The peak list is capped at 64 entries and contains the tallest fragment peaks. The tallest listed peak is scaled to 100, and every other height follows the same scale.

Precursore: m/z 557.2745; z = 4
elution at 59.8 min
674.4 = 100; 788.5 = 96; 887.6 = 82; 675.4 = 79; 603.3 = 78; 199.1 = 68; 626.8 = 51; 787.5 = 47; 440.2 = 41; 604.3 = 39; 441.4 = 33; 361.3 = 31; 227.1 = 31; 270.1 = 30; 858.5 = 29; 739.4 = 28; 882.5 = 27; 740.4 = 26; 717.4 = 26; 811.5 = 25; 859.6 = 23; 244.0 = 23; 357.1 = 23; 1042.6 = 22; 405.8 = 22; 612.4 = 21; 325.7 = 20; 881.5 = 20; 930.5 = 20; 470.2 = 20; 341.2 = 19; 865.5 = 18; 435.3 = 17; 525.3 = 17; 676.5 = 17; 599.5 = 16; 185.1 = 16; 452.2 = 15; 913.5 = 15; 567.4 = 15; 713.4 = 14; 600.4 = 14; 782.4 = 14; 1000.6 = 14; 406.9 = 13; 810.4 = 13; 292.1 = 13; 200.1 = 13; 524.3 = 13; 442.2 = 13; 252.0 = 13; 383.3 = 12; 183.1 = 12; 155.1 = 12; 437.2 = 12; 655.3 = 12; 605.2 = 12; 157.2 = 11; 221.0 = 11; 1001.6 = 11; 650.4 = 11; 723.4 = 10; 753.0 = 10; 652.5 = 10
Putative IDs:
1. [Carbamidomethyl]-VAHSFNC[Carbamidomethyl]TPIEGMLSHQLK	60%
2. VAH[Carbamidomethyl]SFNC[Carbamidomethyl]TPIEGMLSHQLK	20%
3. something else	20%
Peaks accounted for, assuming the first:
- 157.2: b1
- 183.1: b3++
- 357.1: b6++
- 437.2: b7++
- 452.2: b4
- 525.3: y4
- 612.4: y5
- 626.8: y11++
- 713.4: b6
- 913.5: y8
- 1042.6: y9

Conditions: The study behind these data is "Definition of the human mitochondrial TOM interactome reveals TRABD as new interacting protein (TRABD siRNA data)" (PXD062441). Biological source: Homo sapiens. The sample: strain: HEK293 Flp-In T-REx; material: whole cell lysate; medium: SILAC DMEM high glucose with 10% dialyzed FBS; time: 72 h after siRNA transfection; silac mix: TRABD siRNA versus non-targeting siRNA. Cleaved with trypsin. Tandem mass spectra were obtained on Orbitrap Ascend by means of HCD fragmentation. MS2 resolution: low (0.5 m/z tolerance).